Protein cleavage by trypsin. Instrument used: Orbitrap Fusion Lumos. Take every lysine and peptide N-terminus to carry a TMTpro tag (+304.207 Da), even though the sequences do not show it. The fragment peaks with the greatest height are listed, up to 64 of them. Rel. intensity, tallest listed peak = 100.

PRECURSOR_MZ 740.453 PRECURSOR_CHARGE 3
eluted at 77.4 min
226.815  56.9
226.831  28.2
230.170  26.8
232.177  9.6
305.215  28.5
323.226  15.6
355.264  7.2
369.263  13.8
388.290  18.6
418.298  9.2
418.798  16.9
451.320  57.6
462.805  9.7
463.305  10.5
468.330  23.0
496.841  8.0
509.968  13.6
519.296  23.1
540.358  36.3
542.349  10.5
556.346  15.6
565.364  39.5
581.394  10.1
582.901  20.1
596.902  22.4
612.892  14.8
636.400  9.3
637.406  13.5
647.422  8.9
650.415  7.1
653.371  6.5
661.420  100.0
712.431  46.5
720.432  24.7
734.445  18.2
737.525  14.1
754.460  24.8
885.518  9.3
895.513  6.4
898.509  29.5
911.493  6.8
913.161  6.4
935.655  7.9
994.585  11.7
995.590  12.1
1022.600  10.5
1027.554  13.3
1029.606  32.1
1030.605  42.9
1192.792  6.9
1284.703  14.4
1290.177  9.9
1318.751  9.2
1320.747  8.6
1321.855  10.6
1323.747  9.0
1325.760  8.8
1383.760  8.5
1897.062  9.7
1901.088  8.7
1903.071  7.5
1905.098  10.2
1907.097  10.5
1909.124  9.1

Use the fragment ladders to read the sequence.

A precursor at m/z 740.453 with charge 3+ means a neutral mass of 2218.337 Da.

y ions: C-terminus first, starting mass water plus a proton (19.018):
y1 451.320: +432.302 = K(+304.21)
y2 565.364: +114.044 = N
y3 712.431: +147.067 = F
y4 898.509: +186.078 = W
y5 1027.554: +129.045 = E
y? 1284.703: +257.149 = a gap that may be R + T (this step gives no order)
y? 1383.760: +99.057 = V
From: last y ion; to: whole peptide (MH+); difference: 835.58 = a gap that may be K(+304.21) + V, after taking off the terminal +304.21 (this step gives no order)

With a proton (1.007) as the starting point, the b ladder from the N-terminus reads:
b1 737.525: +736.518 = K(+304.21) with the terminal +304.21
b3 935.655: +198.130 = possibly V + V
b? 1192.792: +257.137 = a gap that may be R + T (this step gives no order)

b 737.525 plus y 1383.760 differs from the neutral mass plus two protons by 99.07 = V

What the steps support is KVV{257.137}EWFNK; they leave the rest open.

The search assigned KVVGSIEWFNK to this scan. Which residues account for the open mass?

257.137 = GSI (calculated 257.138)
Peptide mass: 2218.330 Da (calculated).

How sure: 0.99
Matched peaks: {"305.215": "intact tag", "369.263": "b1++", "418.798": "b2++", "451.320": "y1", "468.330": "b3++", "496.841": "b4++", "540.358": "b5++", "565.364": "y2", "596.902": "b6++", "661.420": "b7++", "712.431": "y3", "734.445": "p-H2O+++", "737.525": "b1", "754.460": "b8++", "898.509": "y4", "935.655": "b3", "1027.554": "y5", "1192.792": "b6", "1284.703": "y8", "1383.760": "y9"}